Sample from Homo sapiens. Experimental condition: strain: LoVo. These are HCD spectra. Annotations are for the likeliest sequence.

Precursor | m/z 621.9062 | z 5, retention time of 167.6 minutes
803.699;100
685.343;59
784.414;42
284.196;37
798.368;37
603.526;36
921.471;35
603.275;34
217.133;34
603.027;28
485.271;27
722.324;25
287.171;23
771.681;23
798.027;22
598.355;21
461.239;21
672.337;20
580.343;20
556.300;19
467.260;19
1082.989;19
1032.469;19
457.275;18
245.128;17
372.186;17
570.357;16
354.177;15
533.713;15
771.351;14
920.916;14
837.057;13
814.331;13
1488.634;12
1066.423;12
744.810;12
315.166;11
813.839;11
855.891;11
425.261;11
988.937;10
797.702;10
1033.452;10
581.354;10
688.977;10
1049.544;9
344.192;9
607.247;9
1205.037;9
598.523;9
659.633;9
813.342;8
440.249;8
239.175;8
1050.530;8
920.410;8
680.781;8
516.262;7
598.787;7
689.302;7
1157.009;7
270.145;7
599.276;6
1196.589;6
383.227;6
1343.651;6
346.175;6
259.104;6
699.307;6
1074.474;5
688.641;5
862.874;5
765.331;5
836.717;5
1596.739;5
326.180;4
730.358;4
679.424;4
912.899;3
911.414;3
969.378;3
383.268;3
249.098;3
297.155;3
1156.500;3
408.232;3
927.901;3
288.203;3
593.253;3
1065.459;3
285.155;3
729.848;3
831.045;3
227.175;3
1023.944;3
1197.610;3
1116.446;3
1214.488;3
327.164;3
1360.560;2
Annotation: y2 = 288.203, y3 = 425.261, y4 = 556.300, y5 = 685.343, y6 = 784.414, y7 = 921.471, y7 2+ = 461.239, y8 = 1049.544, y9 = 1196.589, y10 = 1343.651, y10 2+ = 672.337, y11 2+ = 729.848, y12 2+ = 798.368, y13 2+ = 855.891, y14 2+ = 920.410, y15 2+ = 988.937, y15 3+ = 659.633, y16 2+ = 1032.469, y16 3+ = 688.641, y17 2+ = 1082.989, y17 3+ = 722.324, y18 2+ = 1156.500, y18 3+ = 771.351, y19 2+ = 1205.037, y19 3+ = 803.699, y20 3+ = 836.717, b4 = 315.166, b5 = 372.186, b6 = 485.271, b7 = 598.355, y3-NH3 = 408.232, y4-NH3 2+ = 270.145, y8-H2O 2+ = 516.262, y14-H2O 2+ = 911.414, y16-NH3 2+ = 1023.944, y17-NH3 2+ = 1074.474, b4-H2O = 297.155, b5-H2O = 354.177, b6-H2O = 467.260, b7-H2O = 580.343, a4 = 287.171, a5 = 344.192, a6 = 457.275, a7 = 570.357, int(PF-CO) = 217.133, int(IL) = 227.175, int(PF) = 245.128, int(IGI) = 284.196, int(GGIG) = 285.155, int(PFT) = 346.175, int(PFTSHE) = 699.307, y16 3+ isotope = 688.977, y18 3+ isotope = 771.681, y20 3+ isotope = 837.057, y14 2+ isotope = 920.916, y18 2+ isotope = 1157.009
Possible identities:
- SGGIGILVPFTSHEDHDFFQHVEMHLR: high
Chemical formula: C140H205N39O40S | Theoretical neutral mass: 3104.4927 Da | Explained intensity: 71% | Cleavages seen: 22 of 26 | Order taken from the database: S1-I4, L26-R27